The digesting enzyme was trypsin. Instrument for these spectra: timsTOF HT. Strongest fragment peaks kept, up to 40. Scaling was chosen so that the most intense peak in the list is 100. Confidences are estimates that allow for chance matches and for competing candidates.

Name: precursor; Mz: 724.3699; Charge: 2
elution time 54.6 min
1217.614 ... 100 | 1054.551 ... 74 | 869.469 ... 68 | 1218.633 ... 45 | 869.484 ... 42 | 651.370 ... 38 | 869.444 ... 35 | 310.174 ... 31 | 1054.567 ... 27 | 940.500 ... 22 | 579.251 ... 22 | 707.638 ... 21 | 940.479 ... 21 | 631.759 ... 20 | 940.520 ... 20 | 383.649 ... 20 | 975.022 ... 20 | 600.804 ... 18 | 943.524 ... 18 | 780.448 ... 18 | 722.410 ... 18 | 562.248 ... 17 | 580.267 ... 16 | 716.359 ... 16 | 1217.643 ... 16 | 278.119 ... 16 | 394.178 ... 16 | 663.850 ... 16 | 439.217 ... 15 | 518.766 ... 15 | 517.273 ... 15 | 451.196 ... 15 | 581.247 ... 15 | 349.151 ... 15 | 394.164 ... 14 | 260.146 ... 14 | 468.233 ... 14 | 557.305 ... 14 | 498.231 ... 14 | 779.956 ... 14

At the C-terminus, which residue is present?
Residue: lysine (K).

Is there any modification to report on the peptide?
The answer is no.

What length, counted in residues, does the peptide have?
It contains 12 residues.

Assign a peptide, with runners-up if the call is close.
MVYNAFALVEYK
Confidence in the match: very high, 99%

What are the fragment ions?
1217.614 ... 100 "y10+" | 1054.551 ... 74 "y9+" | 869.469 ... 68 "n/a" | 1218.633 ... 45 "n/a" | 869.484 ... 42 "y7+" | 651.370 ... 38 "y5+" | 869.444 ... 35 "n/a" | 310.174 ... 31 "y2+" | 1054.567 ... 27 "n/a" | 940.500 ... 22 "n/a" | 579.251 ... 22 "b5+" | 707.638 ... 21 "n/a" | 940.479 ... 21 "n/a" | 631.759 ... 20 "n/a" | 940.520 ... 20 "y8+" | 383.649 ... 20 "n/a" | 975.022 ... 20 "n/a" | 600.804 ... 18 "y10-NH3++" | 943.524 ... 18 "n/a" | 780.448 ... 18 "n/a" | 722.410 ... 18 "y6+" | 562.248 ... 17 "n/a" | 580.267 ... 16 "n/a" | 716.359 ... 16 "n/a" | 1217.643 ... 16 "n/a" | 278.119 ... 16 "n/a" | 394.178 ... 16 "b3+" | 663.850 ... 16 "n/a" | 439.217 ... 15 "y3+" | 518.766 ... 15 "n/a" | 517.273 ... 15 "n/a" | 451.196 ... 15 "n/a" | 581.247 ... 15 "n/a" | 349.151 ... 15 "internal-YNA" | 394.164 ... 14 "n/a" | 260.146 ... 14 "n/a" | 468.233 ... 14 "n/a" | 557.305 ... 14 "n/a" | 498.231 ... 14 "n/a" | 779.956 ... 14 "n/a"

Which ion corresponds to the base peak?
m/z 1217.614 corresponds to y10+, i.e. the last 10 residues (YNAFALVEYK), charge 1+.

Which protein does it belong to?
30S ribosomal protein S7 (NEF87_001569, A0ABY6HS41), residues 136 to 147.

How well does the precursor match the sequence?
theoretical_mz=724.3681; error=+2.4 ppm.

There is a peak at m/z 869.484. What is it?
Identity of m/z 869.484: y7+ - the last 7 residues (FALVEYK), charge 1+.